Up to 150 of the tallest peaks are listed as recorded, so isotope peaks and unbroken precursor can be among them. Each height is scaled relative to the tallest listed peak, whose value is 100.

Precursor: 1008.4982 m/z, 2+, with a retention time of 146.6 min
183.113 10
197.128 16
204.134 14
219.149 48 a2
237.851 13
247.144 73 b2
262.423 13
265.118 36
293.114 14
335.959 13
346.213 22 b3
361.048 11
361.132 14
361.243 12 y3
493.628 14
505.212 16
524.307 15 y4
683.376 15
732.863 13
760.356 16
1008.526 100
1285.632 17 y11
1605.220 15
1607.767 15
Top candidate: VFVVGGGDTAM[Oxidation]EEALYLTK - 90%
Theoretical neutral mass: 2014.9921 Da; Error: -5.1 ppm; Explained intensity: 34%; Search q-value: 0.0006; Order not shown by the fragments: V1-F2, V4-D8, T9-L15, L17-K19

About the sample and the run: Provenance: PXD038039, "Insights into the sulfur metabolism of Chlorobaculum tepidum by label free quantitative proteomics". Species of origin: Chlorobaculum tepidum TLS. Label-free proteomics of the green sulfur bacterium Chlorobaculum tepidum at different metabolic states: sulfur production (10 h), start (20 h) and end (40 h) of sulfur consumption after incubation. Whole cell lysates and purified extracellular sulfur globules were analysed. Conditions of this sample: material: whole cell lysate; time: 20 hours post incubation. For digestion, trypsin was used. For these spectra the fragmentation method was HCD.